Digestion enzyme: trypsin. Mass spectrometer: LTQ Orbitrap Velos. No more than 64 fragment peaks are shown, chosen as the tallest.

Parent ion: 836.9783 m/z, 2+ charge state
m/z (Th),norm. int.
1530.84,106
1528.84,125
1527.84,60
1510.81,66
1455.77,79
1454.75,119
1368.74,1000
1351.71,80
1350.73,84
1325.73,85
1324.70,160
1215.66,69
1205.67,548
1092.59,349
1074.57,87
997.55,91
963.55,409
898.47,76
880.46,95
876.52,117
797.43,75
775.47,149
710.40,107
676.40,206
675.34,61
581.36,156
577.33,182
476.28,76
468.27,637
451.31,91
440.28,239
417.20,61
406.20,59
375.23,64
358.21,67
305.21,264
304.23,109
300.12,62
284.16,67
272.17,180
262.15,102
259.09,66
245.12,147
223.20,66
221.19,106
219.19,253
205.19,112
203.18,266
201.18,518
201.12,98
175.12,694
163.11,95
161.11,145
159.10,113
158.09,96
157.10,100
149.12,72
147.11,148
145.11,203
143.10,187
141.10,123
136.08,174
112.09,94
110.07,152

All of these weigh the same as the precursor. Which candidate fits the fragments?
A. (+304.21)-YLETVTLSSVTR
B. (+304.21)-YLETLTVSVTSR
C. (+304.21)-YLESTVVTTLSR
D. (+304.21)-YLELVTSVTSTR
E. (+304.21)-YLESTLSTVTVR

Option C: (+304.21)-YLESTVVTTLSR. Tally of matched b and y ions: 8 for A, 8 for B, 17 for C, 7 for D and 12 for E.

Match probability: 99%
Interpreted peaks: 112.09 -> Imm-R-NH3, 136.08 -> Imm-Y, 158.09 -> y1-NH3, 175.12 -> y1, 201.12 -> int TV, 245.12 -> y2-NH3, 262.15 -> y2, 305.21 -> intact tag, 358.21 -> y3-NH3, 375.23 -> y3, 417.20 -> int ESTV, 440.28 -> a1, 468.27 -> b1, 476.28 -> y4, 577.33 -> y5, 581.36 -> b2, 676.40 -> y6, 710.40 -> b3, 775.47 -> y7, 797.43 -> b4, 876.52 -> y8, 880.46 -> b5-H2O, 898.47 -> b5, 963.55 -> y9, 997.55 -> b6, 1074.57 -> y10-H2O, 1092.59 -> y10, 1205.67 -> y11